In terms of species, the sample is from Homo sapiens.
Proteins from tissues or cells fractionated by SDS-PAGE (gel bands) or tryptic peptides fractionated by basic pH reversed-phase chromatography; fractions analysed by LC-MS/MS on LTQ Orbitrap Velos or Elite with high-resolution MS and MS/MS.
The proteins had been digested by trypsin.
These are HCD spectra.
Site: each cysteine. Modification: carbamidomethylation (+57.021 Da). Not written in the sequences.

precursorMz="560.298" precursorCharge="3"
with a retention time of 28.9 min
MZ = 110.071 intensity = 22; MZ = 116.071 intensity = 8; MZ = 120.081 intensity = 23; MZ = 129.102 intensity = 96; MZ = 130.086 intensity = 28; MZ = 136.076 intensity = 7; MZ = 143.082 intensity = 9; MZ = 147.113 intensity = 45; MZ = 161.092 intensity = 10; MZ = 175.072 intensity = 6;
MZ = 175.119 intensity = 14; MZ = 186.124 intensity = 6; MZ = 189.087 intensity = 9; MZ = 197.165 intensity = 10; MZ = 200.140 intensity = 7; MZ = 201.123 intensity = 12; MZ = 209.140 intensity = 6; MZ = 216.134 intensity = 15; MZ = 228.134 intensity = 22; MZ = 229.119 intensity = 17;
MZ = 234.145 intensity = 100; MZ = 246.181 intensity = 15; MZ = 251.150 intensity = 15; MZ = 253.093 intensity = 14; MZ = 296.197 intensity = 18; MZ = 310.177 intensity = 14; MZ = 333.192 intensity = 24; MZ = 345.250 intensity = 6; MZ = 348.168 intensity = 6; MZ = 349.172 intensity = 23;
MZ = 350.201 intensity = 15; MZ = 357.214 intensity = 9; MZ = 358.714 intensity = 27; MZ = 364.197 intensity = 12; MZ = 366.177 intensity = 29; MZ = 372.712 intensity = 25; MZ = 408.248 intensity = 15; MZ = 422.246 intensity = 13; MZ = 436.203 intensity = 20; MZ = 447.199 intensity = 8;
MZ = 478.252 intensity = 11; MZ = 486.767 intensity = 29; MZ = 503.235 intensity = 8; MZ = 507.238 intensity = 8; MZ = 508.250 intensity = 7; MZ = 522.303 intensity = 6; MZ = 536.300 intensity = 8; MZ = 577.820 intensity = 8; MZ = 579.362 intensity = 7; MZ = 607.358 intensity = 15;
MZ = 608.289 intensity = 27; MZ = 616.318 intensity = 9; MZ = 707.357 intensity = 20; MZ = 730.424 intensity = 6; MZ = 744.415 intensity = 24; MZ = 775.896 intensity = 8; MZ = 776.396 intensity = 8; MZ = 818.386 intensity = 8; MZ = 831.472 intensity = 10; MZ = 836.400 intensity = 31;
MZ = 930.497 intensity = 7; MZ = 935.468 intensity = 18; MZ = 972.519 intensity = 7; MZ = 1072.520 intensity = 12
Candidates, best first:
1. KLDHLHVEVTASN[+0.9840]SK 99%
Modified residues: deamidation on N13
Theoretical neutral mass: 1677.8686 Da
Explained intensity: 69%
From protein: Inter-alpha-trypsin inhibitor heavy chain H5 (ITIH5, Q86UX2)
Position in protein: 522-536
Protein's organism: Homo sapiens
Order taken from the database: L2-D3, H4-L5
Labelled peaks:
110.071 immonium H
129.102 y1-H2O
130.086 y1-NH3
147.113 y1
201.123 int. VT
216.134 y2-H2O
229.119 int. LD
234.145 y2
251.150 int. HL
253.093 int. DH
349.172 y3
357.214 b3
364.197 b6-NH3++
366.177 int. LDH
372.712 b6++
422.246 b7++
436.203 y4
478.252 b8-NH3++
486.767 b8++
503.235 int. DHLH
507.238 y5
536.300 b9++
577.820 b10-H2O++
579.362 a5
607.358 b5
608.289 y6
707.357 y7
744.415 b6
775.896 y14++
776.396 y14++ 13C
818.386 y8-H2O
836.400 y8
935.468 y9
972.519 b8
1072.520 y10